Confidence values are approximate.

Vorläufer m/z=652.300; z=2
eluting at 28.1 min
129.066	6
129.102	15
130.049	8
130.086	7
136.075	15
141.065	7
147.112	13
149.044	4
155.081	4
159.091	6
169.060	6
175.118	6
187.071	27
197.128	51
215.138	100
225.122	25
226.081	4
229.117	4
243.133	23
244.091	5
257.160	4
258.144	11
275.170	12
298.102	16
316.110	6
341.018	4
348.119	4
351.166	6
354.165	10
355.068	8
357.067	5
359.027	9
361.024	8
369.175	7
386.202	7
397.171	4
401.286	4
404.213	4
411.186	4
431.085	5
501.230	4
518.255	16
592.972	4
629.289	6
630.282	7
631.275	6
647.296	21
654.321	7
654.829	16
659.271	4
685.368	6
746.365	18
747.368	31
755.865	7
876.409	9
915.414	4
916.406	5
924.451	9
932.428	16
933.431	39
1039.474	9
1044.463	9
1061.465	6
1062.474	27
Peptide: ELEGEVENEQK (almost certain, 99%)
Theoretical neutral mass: 1302.5939 Da | Matched intensity: 51% | Bond coverage: 8 of 10 | Residues the ladder does not order: E1-L2, G4-E5
Fragment ions: 215.138 a2 | 187.071 internal EG | 225.122 b2-H2O | 243.133 b2 | 647.296 y5 | 746.365 y6 | 932.428 y8 | 298.102 internal EGE-H2O | 518.255 y4 | 129.102 y1-H2O | 147.112 y1 | 275.170 y2 | 258.144 y2-NH3 | 354.165 b3-H2O | 386.202 y3-H2O | 130.086 y1-NH3 | 316.110 internal EGE | 169.060 internal EG-H2O | 1061.465 y9 | 629.289 y5-H2O | 244.091 internal EN | 411.186 b4-H2O | 257.160 y2-H2O | 501.230 y4-NH3 | 404.213 y3 | 229.117 internal EV | 226.081 internal EN-H2O

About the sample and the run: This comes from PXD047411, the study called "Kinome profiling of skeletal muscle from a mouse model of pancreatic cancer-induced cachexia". Sample organism: Mus musculus. Conditions of this sample: strain: C57BL/6J; material: quadriceps muscle; extract: multiplexed kinase inhibitor bead enrichment. Cleaved with trypsin. Mass spectrometer Q Exactive HF, fragmentation HCD.